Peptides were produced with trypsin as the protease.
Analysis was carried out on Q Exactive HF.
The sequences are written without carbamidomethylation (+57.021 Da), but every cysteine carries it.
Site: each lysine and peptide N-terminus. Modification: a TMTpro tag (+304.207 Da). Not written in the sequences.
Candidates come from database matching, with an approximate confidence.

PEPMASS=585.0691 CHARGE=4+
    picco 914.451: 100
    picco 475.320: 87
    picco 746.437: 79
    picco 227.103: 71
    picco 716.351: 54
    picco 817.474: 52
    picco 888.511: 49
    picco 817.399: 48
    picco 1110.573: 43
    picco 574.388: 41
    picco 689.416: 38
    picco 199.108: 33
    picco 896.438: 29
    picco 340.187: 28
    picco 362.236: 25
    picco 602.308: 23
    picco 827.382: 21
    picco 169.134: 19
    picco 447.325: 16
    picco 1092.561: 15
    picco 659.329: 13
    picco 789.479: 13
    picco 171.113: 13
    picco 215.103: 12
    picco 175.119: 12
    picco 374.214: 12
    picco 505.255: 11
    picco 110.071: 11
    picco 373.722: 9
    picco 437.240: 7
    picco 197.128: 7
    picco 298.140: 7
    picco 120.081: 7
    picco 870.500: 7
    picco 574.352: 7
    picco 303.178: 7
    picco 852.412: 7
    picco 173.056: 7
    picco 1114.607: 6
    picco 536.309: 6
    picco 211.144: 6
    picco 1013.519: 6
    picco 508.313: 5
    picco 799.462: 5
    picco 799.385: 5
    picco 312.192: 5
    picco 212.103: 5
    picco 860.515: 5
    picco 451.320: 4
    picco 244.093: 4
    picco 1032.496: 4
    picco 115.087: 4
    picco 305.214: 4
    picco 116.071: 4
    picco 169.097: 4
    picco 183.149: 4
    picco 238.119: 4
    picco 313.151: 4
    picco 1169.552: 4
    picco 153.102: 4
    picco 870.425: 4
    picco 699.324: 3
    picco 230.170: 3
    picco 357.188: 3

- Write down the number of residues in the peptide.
  Residue count: 22.

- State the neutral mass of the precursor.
  In daltons, 2336.247, from (m/z − 1.00728) × 4.

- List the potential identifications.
  #1 GIVN(deam)GAAPELPVPTGGPMAGAR, 0.99

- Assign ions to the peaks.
  int. AP: 169.097
int. PV-CO: 169.134
int. PT-CO: 171.113
int. N(deam)G: 173.056
y1: 175.119
int. LP-CO: 183.149
int. PV: 197.128
int. PT: 199.108
int. LP: 211.144
int. GGP: 212.103
int. VN(deam): 215.103
int. PE: 227.103
int. N(deam)GA: 244.093
int. APE: 298.140
y3: 303.178
cleaved tag: 305.214
int. PTGG: 313.151
int. PEL: 340.187
y4-NH3: 357.188
b1: 362.236
y4: 374.214
int. PELP: 437.240
a2: 447.325
b2: 475.320
y5: 505.255
int. PELPV: 536.309
b3: 574.388
y6: 602.308
y7: 659.329
b4: 689.416
y8-NH3: 699.324
y8: 716.351
b5: 746.437
a6: 789.479
y9-H2O: 799.385
b6-H2O: 799.462
y9: 817.399
b6: 817.474
a7: 860.515
b7-H2O: 870.500
b7: 888.511
y10-H2O: 896.438
y10: 914.451
y11: 1013.519
y12-H2O: 1092.561
y12: 1110.573
b9: 1114.607

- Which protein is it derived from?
  V-type proton ATPase subunit B, brain isoform (Atp6v1b2, P62815), residues 8 to 29.